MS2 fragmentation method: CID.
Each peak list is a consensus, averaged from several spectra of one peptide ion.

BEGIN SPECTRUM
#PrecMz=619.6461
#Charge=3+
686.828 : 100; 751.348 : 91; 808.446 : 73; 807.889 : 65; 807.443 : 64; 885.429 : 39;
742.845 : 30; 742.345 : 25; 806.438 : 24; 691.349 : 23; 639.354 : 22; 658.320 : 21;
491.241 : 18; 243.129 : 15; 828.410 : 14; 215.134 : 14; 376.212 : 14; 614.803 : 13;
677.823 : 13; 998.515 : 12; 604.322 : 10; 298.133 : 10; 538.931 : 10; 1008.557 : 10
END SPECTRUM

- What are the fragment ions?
  - 215.134: a2
- 243.129: b2
- 376.212: y4
- 491.241: y5
- 538.931: y16 3+
- 604.322: y6
- 614.803: y12 2+
- 658.320: y13 2+
- 677.823: y14-H2O 2+
- 686.828: y14 2+
- 691.349: y7
- 742.345: y15-H2O 2+
- 742.845: y15-H2O 2+ isotope
- 751.348: y15 2+
- 807.889: y16 2+
- 828.410: y8
- 885.429: y9
- 998.515: y10

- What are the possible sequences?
  ELLEGSTELGHSIN(+0.98)GATK
Match confidence: near certain